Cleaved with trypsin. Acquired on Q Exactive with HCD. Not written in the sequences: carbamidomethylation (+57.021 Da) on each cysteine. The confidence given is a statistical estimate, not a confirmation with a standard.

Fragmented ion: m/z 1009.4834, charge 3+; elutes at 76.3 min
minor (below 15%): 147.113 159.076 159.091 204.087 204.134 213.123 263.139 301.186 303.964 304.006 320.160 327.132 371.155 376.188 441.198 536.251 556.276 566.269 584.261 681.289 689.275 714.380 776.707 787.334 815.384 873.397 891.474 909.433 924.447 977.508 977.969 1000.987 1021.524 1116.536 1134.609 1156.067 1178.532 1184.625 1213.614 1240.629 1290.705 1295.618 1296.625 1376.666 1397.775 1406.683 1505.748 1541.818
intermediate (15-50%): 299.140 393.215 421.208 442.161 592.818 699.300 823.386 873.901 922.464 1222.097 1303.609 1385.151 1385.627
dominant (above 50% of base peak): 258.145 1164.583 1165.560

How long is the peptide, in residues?
The peptide is 28 residues long.

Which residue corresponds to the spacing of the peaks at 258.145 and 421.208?
The gap equals 163.063 and corresponds to tyrosine (Y), which has a residue mass of 163.063.

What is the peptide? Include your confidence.
#1 TGVYYDPSCTQNVNHGVLVVGYGNLDGK | confident

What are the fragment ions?
147.113 -> y1+, 159.076 -> b2+, 204.134 -> y2+, 258.145 -> b3+, 263.139 -> int VY, 299.140 -> int YY-CO, 320.160 -> int GVY, 327.132 -> int YY, 393.215 -> a4+, 421.208 -> b4+, 442.161 -> int YYD, 556.276 -> a5+, 566.269 -> b5-H2O+, 584.261 -> b5+, 681.289 -> b6-H2O+, 699.300 -> b6+, 714.380 -> y14++, 823.386 -> y8+, 922.464 -> y9+, 1021.524 -> y10+, 1134.609 -> y11+, 1156.067 -> y22-NH3++, 1164.583 -> y22++, 1222.097 -> y23++, 1290.705 -> y13+, 1303.609 -> y24++, 1385.151 -> y25++, 1541.818 -> y15+

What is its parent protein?
Cathepsin S (CTSS, P25326), residues 264 to 291.

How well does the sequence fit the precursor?
The theoretical m/z is 1009.4819, which gives an error of +1.4 ppm.

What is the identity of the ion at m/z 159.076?
mz=159.076; ion=b2+; description=the first 2 residues (TG), charge 1+

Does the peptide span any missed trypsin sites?
None were missed.